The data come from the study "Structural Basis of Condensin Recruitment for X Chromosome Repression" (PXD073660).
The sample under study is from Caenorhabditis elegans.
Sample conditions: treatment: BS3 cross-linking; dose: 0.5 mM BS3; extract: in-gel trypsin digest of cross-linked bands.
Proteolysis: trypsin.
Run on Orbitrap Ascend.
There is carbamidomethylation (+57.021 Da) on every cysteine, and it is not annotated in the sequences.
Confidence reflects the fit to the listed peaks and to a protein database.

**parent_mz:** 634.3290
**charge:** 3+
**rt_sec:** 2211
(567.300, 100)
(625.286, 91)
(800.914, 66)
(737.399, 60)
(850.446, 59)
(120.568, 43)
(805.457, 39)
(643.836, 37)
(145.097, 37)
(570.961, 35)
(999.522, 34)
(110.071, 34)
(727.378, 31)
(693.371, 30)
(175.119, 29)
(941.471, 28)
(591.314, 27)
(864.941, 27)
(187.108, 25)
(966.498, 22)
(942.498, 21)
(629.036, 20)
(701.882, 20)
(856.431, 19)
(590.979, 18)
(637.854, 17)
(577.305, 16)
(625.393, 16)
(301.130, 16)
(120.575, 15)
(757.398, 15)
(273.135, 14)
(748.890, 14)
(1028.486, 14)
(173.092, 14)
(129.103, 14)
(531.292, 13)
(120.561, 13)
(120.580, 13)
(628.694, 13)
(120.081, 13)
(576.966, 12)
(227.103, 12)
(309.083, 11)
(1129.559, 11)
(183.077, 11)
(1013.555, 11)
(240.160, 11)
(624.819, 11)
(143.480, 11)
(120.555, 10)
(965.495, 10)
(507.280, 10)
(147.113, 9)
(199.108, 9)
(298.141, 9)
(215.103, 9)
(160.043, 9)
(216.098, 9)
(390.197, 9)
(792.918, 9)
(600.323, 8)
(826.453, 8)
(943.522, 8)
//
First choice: TAQSQVSWAHPEYIKR, secure
PTMs: none
Cleavages seen: 9 of 15
From protein: Zinc finger protein sdc-3 (sdc-3, P34706)
Location: 1965-1980
Neutral mass: 1899.965 Da
Peptide ends: one end was not made by the enzyme
Order not shown by the fragments: T1-A2, A9-H10, P11-K15
Assignments: [(175.119, "y(1)"), (805.457, "y(6)"), (1013.555, "y(8)"), (507.280, "y(8) 2+"), (600.323, "y(9) 2+"), (643.836, "y(10) 2+"), (693.371, "y(11) 2+"), (757.398, "y(12) 2+"), (800.914, "y(13) 2+"), (864.941, "y(14) 2+"), (576.966, "y(14) 3+"), (173.092, "b(2)"), (591.314, "y(9)-H2O 2+"), (748.890, "y(12)-NH3 2+"), (856.431, "y(14)-NH3 2+"), (145.097, "a(2)"), (110.071, "imm. H"), (577.305, "y(14) 3+ M+1")]